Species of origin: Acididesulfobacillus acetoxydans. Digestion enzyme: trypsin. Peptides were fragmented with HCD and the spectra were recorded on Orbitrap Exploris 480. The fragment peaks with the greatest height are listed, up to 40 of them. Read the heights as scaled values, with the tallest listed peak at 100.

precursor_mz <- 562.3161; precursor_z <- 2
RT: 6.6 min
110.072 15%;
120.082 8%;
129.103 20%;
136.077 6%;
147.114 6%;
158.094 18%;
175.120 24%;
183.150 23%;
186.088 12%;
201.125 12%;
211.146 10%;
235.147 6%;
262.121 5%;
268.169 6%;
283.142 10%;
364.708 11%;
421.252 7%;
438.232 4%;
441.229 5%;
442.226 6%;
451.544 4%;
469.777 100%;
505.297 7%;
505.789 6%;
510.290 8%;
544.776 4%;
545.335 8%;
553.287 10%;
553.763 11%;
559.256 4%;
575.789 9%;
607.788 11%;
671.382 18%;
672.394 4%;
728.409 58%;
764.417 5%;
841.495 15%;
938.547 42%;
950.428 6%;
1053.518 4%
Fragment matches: {"y1 +R": 175.120, "y6": 671.382, "y7 +G": 728.409, "y7²⁺": 364.708, "y8 +I": 841.495, "y8²⁺": 421.252, "y9 +P": 938.547, "y9²⁺": 469.777, "y10²⁺ +A": 505.297, "b2 +NA": 186.088, "b3 +P": 283.142, "a2": 158.094, "PI-CO internal": 183.150, "PI internal": 211.146, "PIG internal": 268.169}
Interpretation: NAPIGPEAAKR - 0.99
Modified residues: none
Organism: Acididesulfobacillus acetoxydans
Observed mass: 1122.618 Da